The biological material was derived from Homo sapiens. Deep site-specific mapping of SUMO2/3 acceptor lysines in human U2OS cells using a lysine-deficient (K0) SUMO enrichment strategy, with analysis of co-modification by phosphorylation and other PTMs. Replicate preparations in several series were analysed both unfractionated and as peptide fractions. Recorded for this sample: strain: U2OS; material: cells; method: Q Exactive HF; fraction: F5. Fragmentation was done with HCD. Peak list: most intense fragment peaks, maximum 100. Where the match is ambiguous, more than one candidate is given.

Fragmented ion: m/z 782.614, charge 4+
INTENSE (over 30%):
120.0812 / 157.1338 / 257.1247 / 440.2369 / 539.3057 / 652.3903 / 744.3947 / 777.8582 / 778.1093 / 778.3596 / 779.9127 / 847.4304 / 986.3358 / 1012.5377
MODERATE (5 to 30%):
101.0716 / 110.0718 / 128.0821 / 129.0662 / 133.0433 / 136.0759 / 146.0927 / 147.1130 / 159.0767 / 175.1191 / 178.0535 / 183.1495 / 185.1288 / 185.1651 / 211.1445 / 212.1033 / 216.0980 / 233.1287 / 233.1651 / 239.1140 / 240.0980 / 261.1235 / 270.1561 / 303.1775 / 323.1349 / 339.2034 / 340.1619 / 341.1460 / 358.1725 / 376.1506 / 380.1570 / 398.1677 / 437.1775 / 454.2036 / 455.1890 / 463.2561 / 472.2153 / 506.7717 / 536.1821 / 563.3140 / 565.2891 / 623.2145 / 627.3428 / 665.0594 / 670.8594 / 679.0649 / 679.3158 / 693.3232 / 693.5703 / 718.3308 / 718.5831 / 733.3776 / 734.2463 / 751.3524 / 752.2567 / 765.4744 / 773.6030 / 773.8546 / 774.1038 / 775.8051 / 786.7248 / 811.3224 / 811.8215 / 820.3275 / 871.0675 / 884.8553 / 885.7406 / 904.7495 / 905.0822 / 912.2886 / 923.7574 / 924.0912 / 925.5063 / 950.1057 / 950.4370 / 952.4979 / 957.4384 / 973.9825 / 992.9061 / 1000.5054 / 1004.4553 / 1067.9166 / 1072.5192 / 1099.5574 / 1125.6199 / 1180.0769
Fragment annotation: 175.1191 is y1 +R | 303.1775 is y2 +Q | 440.2369 is y3 +H | 539.3057 is y4 +V | 270.1561 is y4(2+) | 652.3903 is y5 +I | 765.4744 is y6 +L | 925.5063 is y7 +C[+57.0215] | 463.2561 is y7(2+) | 1012.5377 is y8 +S | 506.7717 is y8(2+) | 1125.6199 is y9 +L | 563.3140 is y9(2+) | 627.3428 is y10(2+) +Q | 670.8594 is y11(2+) +S | 744.3947 is y12(2+) +F | 779.9127 is y13(2+) +A | 885.7406 is y22(3+) | 216.0980 is b2 +[+43.0058]-TA | 358.1725 is b6-H2O(2+) | 992.9061 is b17-H2O(2+) | 778.1093 is p-H2O(4+) | 778.3596 is p-NH3(4+) | 233.1287 is PY-CO internal | 261.1235 is PY internal | 376.1506 is PYD internal | 536.1821 is PYDC[+57.0215] internal | 623.2145 is PYDC[+57.0215]S internal | 752.2567 is PYDC[+57.0215]SE internal | 101.0716 is Q immonium | 110.0718 is H immonium | 120.0812 is F immonium | 133.0433 is C(cam) immonium | 136.0759 is Y immonium
Shortlist:
1. [+43.0058]-TAEKPYDC[+57.0215]SEC[+57.0215]GKAFSQLSC[+57.0215]LIVHQR [high, 99%]
Modified residues: carbamylation on the N-terminus, carbamidomethylation on C8, carbamidomethylation on C11 and carbamidomethylation on C20; Monoisotopic mass: 3126.4321 Da; Share of listed intensity explained: 48%; Bond coverage: 15 of 25; Protein: Zinc finger protein 35 (ZNF35, P13682); Protein's organism: Homo sapiens; Precursor neutral mass: 3126.427 Da; Residues the ladder does not order: T1-A2, E3-K4, P5-K13